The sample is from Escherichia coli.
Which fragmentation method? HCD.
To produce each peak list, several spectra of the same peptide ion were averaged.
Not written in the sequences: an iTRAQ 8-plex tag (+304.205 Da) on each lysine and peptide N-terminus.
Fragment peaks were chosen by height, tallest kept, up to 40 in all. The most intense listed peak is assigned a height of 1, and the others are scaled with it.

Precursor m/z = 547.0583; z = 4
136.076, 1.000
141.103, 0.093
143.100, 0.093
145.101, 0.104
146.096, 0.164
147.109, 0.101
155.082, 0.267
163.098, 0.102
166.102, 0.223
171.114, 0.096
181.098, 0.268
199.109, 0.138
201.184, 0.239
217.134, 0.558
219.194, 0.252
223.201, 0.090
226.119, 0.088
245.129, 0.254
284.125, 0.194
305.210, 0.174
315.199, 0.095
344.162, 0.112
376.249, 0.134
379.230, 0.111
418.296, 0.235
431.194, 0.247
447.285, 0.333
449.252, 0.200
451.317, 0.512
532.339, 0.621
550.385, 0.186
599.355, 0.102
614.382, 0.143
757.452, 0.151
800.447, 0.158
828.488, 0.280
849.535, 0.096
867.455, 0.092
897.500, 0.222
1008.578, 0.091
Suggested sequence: INPAGAPTYVPGEYK
Reliability: very high
Lower-ranked matches: none close
Modified residues: only the fixed ones; Explained intensity: 56%; Protein: Trigger factor (tig, P0A850); Protein positions: 84-98
Peak annotations: y1 451.317 | y2 614.382 | y4 800.447 | y5 897.500 | y5^2 449.252 | b1 418.296 | b2 532.339 | b5 757.452 | b6 828.488 | b8-H2O 1008.578 | PG internal 155.082 | PT-CO internal 171.114 | PT-H2O internal 181.098 | PT internal 199.109 | PAG internal 226.119 | PGE internal 284.125 | immonium Y 136.076 | intact tag 305.210